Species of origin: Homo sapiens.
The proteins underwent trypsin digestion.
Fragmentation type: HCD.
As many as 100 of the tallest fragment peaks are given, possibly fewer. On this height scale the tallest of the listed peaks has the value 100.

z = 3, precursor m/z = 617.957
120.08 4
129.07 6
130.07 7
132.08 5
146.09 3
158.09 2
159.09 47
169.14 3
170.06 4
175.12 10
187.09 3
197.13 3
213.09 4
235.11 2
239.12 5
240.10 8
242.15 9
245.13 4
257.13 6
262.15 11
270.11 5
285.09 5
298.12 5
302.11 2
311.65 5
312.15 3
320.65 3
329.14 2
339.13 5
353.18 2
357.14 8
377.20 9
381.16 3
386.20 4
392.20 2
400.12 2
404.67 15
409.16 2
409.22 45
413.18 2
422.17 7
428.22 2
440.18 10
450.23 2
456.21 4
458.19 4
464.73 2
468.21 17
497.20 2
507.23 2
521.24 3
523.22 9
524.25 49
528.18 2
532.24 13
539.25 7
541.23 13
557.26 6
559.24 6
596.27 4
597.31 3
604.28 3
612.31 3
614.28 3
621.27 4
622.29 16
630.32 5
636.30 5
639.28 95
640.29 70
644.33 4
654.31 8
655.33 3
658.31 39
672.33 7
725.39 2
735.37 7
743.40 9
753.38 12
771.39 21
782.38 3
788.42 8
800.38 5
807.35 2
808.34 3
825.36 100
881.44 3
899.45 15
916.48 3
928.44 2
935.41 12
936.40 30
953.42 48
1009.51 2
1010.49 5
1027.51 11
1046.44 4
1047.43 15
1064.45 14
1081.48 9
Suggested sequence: VPDGSTTLQQWDDFSR 95%
PTMs: none
Monoisotopic mass: 1850.8435 Da
Matched intensity: 76%
Protein match: Tektin-2 (TEKT2, Q9UIF3)
Protein positions: 208-223
Stretches of unproven order: V1-P2, D3-S5
Peak identities: immonium F at 120.08 | y1-NH3 at 158.09 | immonium W at 159.09 | a2 at 169.14 | y1 at 175.12 | b2 at 197.13 | PD internal at 213.09 | FS internal at 235.11 | LQ internal at 242.15 | y2-NH3 at 245.13 | QQ internal at 257.13 | y2 at 262.15 | PDG internal at 270.11 | WD internal at 302.11 | PDGS internal at 357.14 | y3-NH3 at 392.20 | y6-NH3++ at 404.67 | y3 at 409.22 | y6++ at 413.18 | a5 at 428.22 | b5 at 456.21 | PDGST internal at 458.19 | y7-H2O++ at 468.21 | y4-NH3 at 507.23 | y4 at 524.25 | y8-H2O++ at 532.24 | b6-H2O at 539.25 | b6 at 557.26 | PDGSTT internal at 559.24 | y5-H2O at 621.27 | a7 at 630.32 | y5 at 639.28 | b7-H2O at 640.29 | b7 at 658.31 | a8 at 743.40 | b8-H2O at 753.38 | b8 at 771.39 | y6-H2O at 807.35 | y6-NH3 at 808.34 | y6 at 825.36 | b9-H2O at 881.44 | b9 at 899.45 | y7-H2O at 935.41 | y7-NH3 at 936.40 | y7 at 953.42 | b10-H2O at 1009.51 | b10-NH3 at 1010.49 | b10 at 1027.51 | y8-NH3 at 1064.45 | y8 at 1081.48